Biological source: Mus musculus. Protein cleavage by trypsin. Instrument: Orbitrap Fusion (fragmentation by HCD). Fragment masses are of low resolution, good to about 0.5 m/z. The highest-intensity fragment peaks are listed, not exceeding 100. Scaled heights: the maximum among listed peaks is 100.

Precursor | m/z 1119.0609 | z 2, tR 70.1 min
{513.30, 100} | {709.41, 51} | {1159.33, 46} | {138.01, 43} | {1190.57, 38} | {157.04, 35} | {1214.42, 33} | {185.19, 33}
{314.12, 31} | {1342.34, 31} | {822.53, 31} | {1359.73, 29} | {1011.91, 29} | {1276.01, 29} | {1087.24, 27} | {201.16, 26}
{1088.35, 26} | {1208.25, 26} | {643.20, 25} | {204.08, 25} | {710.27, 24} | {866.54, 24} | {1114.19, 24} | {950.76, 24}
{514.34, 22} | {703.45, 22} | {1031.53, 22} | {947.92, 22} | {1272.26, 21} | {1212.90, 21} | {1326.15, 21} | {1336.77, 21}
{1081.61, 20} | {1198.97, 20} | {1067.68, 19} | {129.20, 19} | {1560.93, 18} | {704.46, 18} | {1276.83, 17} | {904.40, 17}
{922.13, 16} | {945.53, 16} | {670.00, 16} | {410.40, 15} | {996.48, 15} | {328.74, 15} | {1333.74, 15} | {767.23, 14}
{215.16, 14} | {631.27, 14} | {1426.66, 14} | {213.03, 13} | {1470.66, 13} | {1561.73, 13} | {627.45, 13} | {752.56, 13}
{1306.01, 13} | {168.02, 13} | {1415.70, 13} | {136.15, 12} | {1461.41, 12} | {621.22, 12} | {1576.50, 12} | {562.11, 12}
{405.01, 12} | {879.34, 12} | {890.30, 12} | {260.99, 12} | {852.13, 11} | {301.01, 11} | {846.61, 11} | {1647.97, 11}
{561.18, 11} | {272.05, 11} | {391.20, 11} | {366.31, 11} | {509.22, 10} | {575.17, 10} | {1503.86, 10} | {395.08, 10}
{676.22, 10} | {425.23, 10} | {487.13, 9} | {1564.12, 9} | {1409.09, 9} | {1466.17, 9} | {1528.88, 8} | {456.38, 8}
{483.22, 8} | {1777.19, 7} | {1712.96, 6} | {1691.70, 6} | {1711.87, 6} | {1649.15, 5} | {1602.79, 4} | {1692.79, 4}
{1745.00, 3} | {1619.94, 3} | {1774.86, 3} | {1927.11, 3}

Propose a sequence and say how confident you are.
AELFESPQEQQGALPVPGPSR 99%

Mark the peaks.
- 513.30: y5
- 709.41: y7
- 822.53: y8
- 1560.93: y15
- 1647.97: y16
- 201.16: b2
- 314.12: b3
- 1031.53: b9
- 1415.70: b13
- 1528.88: b14
- 157.04: y1-H2O
- 514.34: y5 isotope
- 710.27: y7 isotope
- 1649.15: y16 isotope